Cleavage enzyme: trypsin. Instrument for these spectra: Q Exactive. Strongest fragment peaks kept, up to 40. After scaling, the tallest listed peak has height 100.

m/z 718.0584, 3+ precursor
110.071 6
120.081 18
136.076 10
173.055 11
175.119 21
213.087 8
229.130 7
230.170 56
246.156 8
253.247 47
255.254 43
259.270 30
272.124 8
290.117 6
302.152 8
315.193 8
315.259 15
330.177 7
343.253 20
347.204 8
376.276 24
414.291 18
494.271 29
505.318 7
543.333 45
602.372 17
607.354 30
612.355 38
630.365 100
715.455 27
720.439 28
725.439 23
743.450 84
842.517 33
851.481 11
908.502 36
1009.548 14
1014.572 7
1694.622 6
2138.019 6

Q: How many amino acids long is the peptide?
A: It has 18 residues.

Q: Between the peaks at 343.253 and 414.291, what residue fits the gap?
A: The step is 71.038; alanine (A) has residue mass 71.037 and matches it.

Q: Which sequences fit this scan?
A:
- [TMT6plex]-IAESLVGDETGMIIFTAR 0.99

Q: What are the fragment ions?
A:
ion	m/z
y1+ +R	175.119
y2+ +A	246.156
y3+ +T	347.204
y4+ +F	494.271
y5+ +I	607.354
y6+ +I	720.439
y7+ +M	851.481
y8+ +G	908.502
y9+ +T	1009.548
b1+ +[TMT6plex]-I	343.253
b2+ +A	414.291
b3+ +E	543.333
b4+ +S	630.365
b5+ +L	743.450
b6+ +V	842.517
b8+ +GD	1014.572
y2-NH3+	229.130
y3-NH3+	330.177
b4-H2O+	612.355
b5-H2O+	725.439
a1+	315.259
a4+	602.372
a5+	715.455
internal GD	173.055
internal VGD	272.124
internal TGM	290.117
internal GMI	302.152
imm(F)	120.081
tag ion	230.170

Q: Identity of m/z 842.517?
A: m/z 842.517 represents b6+, namely the first 6 residues (IAESLV), charge 1+.